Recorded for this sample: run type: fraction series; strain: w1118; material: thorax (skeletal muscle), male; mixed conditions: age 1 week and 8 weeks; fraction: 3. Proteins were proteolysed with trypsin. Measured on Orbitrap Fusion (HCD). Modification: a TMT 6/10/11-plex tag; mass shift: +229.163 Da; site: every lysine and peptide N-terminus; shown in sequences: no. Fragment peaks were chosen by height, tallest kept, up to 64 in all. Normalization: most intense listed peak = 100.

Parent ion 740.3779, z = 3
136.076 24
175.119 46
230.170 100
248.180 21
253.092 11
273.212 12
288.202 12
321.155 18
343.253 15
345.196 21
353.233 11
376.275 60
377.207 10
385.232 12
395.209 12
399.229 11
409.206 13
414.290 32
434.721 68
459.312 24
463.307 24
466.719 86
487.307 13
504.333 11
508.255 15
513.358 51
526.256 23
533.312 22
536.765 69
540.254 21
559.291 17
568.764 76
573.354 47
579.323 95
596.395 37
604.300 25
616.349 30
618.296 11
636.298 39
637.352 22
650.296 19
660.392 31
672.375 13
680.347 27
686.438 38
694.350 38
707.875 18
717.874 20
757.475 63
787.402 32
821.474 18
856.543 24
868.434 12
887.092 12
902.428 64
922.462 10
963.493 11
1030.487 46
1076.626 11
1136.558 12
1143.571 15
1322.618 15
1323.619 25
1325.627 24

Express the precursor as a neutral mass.
Using (m/z − 1.00728) × 3, the mass is 2218.112 Da.

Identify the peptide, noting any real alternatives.
1) TTTM(ox)HDFGYVALNM(ox)K (firm)

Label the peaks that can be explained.
136.08 immonium Y | 230.17 tag ion | 376.28 y(1) | 409.21 b(5)(2+) | 459.31 y(2)-CH4SO | 466.72 b(6)(2+) | 533.31 b(3) | 540.25 b(7)(2+) | 568.76 b(8)(2+) | 573.35 y(3)-CH4SO | 616.35 b(4)-CH4SO | 637.35 y(3) | 650.30 b(9)(2+) | 680.35 b(4) | 686.44 y(4)-CH4SO | 757.48 y(5)-CH4SO | 821.47 y(5) | 856.54 y(6)-CH4SO | 868.43 b(6)-CH4SO | 1076.63 y(8)-CH4SO

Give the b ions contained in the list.
b3, b4, b5, b6, b7, b8 and b9.

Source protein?
Titin (sls, Q9I7U4), residues 1739 to 1753.